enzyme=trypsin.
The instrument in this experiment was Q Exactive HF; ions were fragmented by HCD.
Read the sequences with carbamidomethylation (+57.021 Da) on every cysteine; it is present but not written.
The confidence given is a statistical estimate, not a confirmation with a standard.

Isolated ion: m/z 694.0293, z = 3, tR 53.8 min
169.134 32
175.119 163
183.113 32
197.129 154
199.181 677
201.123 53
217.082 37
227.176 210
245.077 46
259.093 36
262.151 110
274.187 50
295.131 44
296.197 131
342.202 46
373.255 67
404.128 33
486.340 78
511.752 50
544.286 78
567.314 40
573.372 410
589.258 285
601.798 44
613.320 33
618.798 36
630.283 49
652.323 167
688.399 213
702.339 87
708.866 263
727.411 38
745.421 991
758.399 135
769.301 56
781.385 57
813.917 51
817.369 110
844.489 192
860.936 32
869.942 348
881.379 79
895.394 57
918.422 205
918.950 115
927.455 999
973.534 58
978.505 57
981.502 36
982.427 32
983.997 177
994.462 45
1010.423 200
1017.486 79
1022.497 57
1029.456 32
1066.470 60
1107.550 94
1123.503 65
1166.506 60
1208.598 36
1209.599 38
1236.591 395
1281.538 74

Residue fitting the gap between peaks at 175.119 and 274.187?
Here the gap is 99.068, a match for valine (V) with its residue mass of 99.068.

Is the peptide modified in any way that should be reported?
Yes. What should be reported: deamidation on N13.

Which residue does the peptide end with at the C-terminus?
That is arginine (R).

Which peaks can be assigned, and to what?
175.119 y1 | 274.187 y2 | 373.255 y3 | 486.340 y4 | 573.372 y5 | 688.399 y6 | 745.421 y7 | 844.489 y8 | 973.534 y9 | 869.942 y15++ | 927.455 y16++ | 983.997 y17++ | 227.176 b2 | 342.202 b3 | 978.505 b8 | 1107.550 b9 | 1236.591 b10 | 618.798 b10++ | 727.411 y7-H2O | 860.936 y15-H2O++ | 918.950 y16-NH3++ | 199.181 a2 | 1208.598 a10 | 183.113 SL-H2O internal | 201.123 SL internal | 259.093 EE internal | 1209.599 a10 M+1

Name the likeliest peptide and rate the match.
1. LLDGFRFEEEVGN(+0.98)SLVVR (prob. 99%)